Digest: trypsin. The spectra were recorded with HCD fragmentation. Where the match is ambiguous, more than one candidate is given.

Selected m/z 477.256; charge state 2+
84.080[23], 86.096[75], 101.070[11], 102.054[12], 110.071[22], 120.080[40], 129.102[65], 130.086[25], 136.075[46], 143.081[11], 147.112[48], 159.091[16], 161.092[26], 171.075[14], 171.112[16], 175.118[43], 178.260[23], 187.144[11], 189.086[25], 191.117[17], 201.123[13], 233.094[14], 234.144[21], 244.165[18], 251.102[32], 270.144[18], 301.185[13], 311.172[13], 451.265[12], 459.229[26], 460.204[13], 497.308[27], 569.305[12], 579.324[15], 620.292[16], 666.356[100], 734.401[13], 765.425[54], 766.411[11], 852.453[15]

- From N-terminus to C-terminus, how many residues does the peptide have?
  Residue count: 8.

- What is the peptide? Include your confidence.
  TSVSQLYR
Confidence: firm

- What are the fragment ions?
  86.096 -> imm(L/I); 101.070 -> imm(Q); 136.075 -> imm(Y); 161.092 -> a2+; 171.075 -> b2-H2O+; 175.118 -> y1+; 189.086 -> b2+; 270.144 -> b3-H2O+; 451.265 -> y3+; 579.324 -> y4+; 666.356 -> y5+; 765.425 -> y6+; 852.453 -> y7+